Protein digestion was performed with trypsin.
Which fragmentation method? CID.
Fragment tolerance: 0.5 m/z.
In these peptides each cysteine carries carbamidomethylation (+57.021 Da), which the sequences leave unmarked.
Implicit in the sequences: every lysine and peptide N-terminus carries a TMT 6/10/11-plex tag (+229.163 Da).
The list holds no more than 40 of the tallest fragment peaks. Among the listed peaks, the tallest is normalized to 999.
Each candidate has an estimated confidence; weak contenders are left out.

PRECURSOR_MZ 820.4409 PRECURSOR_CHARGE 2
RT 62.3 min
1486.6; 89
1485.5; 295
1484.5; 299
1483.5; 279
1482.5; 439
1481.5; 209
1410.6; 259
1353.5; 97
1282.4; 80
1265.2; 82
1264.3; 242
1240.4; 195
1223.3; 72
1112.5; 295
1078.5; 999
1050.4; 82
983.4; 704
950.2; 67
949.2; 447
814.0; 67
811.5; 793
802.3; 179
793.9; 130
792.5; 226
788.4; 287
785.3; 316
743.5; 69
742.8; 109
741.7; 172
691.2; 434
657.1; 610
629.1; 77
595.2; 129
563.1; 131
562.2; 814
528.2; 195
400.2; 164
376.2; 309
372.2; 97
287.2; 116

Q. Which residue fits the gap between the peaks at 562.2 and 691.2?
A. Gap 129.0: glutamate (E), residue mass 129.0.

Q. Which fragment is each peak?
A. y1 +K 376.2, y2 +W 562.2, y3 +E 691.2, y5 +YE 983.4, y6 +E 1112.5, y7 +Q 1240.4, y8 +L 1353.5, b1 +G 287.2, b2 +L 400.2, b3 +Q 528.2, b4 +E 657.1, b6 +YE 949.2, b7 +E 1078.5, b8 +W 1264.3, y7-NH3 1223.3, a2 372.2, a4 629.1, a7 1050.4, b5-H2O or y4-H2O 802.3, precursor-H2O 2+ 811.5, y2 iso1 563.1, b6 iso1 950.2, b8 iso1 1265.2

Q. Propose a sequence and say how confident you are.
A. GLQEYEEWK [very strong]

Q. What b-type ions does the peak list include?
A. b1, b2, b3, b4, b6, b7 and b8.

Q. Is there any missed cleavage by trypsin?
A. Zero.